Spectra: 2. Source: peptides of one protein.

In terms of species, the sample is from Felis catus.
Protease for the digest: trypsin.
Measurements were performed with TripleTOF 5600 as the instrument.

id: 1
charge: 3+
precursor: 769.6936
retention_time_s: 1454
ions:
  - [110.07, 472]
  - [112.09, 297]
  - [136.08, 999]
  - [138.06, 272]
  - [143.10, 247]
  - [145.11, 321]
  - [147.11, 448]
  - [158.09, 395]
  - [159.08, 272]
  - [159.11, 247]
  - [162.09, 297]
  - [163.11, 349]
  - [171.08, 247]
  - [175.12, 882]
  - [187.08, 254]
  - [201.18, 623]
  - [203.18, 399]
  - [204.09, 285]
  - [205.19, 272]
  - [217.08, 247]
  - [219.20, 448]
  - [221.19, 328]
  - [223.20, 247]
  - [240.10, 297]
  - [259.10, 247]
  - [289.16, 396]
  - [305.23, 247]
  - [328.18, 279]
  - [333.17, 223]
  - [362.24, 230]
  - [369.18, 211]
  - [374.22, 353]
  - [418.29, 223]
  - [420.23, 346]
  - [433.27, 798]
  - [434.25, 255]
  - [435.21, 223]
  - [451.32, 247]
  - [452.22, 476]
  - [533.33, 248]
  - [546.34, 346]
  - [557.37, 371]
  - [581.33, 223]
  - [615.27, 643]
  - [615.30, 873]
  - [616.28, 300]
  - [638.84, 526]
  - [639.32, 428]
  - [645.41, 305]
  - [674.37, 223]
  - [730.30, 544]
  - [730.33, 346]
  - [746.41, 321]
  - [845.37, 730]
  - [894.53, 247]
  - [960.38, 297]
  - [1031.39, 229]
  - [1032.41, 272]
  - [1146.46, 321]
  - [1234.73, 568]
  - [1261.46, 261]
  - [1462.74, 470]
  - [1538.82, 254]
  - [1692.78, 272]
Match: [+304.2054]-IRLEETDDADDDYYGGR
Match confidence: 0.99
Lower-ranked matches: nothing close
Marked peaks:
112.09 → R-NH3 immonium
136.08 → Y immonium
158.09 → y1-NH3
175.12 → y1
289.16 → y3
418.29 → b1
452.22 → y4
557.37 → b2-NH3
581.33 → b7²⁺
615.30 → y5
638.84 → b8²⁺
674.37 → b9²⁺
960.38 → y8
1031.39 → y9
1261.46 → y11
1462.74 → b10
1692.78 → b12

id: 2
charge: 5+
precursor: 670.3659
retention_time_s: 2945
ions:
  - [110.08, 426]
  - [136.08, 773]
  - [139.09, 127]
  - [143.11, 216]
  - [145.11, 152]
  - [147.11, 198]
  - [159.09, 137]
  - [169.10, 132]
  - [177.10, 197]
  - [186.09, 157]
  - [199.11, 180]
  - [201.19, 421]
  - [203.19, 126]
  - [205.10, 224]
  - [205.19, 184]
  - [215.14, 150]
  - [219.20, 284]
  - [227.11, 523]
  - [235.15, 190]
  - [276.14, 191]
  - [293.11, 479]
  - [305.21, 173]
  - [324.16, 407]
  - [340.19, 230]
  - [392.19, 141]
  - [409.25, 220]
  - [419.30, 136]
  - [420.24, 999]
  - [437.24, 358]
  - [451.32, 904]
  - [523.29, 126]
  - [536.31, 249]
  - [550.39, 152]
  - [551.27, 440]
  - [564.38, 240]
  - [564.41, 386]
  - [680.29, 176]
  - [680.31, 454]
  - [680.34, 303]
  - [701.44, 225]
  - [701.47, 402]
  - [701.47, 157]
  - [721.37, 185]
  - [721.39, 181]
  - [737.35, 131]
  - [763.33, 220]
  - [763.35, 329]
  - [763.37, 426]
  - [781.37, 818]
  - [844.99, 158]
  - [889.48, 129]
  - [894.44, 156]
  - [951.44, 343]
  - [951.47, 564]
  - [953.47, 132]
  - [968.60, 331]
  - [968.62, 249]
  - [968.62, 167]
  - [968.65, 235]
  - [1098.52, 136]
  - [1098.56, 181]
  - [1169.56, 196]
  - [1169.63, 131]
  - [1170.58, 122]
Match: [+304.2054]-DMETIGFAVYEVPPELVGQPAVHLK[+304.2054]
Match confidence: 0.99
Lower-ranked matches: nothing close
Marked peaks:
305.21 → cleaved tag
420.24 → b1
451.32 → y1
523.29 → a2
536.31 → internal PPELV
551.27 → b2
564.41 → y2
680.31 → b3
701.47 → y3
763.37 → b4-H2O
781.37 → b4
844.99 → y13²⁺
894.44 → b5
951.47 → b6
968.62 → y6
1098.56 → b7
1169.56 → b8

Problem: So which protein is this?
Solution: Calpain-1 catalytic subunit (IARS1, A0ABI7ZY33).

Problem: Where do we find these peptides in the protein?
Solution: IRLEETDDADDDYYGGR (485-501), DMETIGFAVYEVPPELVGQPAVHLK (525-549).

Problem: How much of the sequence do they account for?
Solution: Residue count: 42 covered of 802 total (5%).